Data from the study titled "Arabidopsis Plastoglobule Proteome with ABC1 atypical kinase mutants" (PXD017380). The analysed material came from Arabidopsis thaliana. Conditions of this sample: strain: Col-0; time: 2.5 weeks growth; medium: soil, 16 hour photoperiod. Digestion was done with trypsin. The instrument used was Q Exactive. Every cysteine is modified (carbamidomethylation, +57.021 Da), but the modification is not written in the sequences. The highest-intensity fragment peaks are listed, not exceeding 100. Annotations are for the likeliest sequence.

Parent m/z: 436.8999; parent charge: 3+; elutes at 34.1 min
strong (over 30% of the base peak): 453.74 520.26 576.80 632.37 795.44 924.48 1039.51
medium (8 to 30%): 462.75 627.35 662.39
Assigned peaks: 632.37 -> y5 | 795.44 -> y6 | 924.48 -> y7 | 462.75 -> y7++ | 1039.51 -> y8 | 520.26 -> y8++ | 576.80 -> y9++ | 453.74 -> y7-H2O++
Matches:
1) GVIDEYLERSK (99%)
Mods: none
Elemental formula: C57H93N15O20
Precursor error: +4.4 ppm
Explained intensity: 92%
Bonds covered: 5 of 10
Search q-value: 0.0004
Order taken from the database: G1-V2, L7-K11